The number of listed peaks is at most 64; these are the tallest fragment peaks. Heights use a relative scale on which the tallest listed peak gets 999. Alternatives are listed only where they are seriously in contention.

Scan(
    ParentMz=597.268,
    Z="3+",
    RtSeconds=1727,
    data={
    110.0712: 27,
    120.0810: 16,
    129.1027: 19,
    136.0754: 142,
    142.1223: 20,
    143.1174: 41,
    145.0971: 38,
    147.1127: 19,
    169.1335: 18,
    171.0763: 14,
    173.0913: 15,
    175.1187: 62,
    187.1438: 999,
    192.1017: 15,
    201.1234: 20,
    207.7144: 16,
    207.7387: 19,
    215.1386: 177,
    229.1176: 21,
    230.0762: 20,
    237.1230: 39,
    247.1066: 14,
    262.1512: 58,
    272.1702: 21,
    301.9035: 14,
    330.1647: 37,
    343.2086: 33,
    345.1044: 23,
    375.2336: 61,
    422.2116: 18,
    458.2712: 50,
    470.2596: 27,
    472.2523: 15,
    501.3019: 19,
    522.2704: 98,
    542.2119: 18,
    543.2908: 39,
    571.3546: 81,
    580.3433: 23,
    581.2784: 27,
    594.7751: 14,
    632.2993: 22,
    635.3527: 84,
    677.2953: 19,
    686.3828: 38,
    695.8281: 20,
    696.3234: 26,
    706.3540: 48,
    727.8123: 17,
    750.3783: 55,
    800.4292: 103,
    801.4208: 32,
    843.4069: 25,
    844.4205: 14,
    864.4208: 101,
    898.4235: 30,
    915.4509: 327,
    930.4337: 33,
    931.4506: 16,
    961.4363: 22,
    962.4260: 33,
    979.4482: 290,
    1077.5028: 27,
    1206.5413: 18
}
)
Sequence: ATYTM(ox)EFSHYAEAPR
Probability correct: 99%
Modifications: oxidation on M5
Calculated mass: 1788.7777 Da
Share of listed intensity explained: 16%
Neutral mass: 1788.782 Da
Ion assignments: 136.0754 immonium Y | 175.1187 y1 | 706.3540 y6 | 543.2908 y5 | 145.0971 a2 | 930.4337 y8 | 343.2086 y3 | 110.0712 immonium H | 1077.5028 y9 | 843.4069 y7 | 272.1702 y2 | 677.2953 y11(2+) | 422.2116 y7(2+) | 1206.5413 y10 | 727.8123 y12(2+) | 120.0810 immonium F | 472.2523 y4 | 173.0913 b2 | 594.7751 y10-H2O(2+)

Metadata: Cleaved with trypsin. The spectra come from Q Exactive, and fragmentation was by HCD.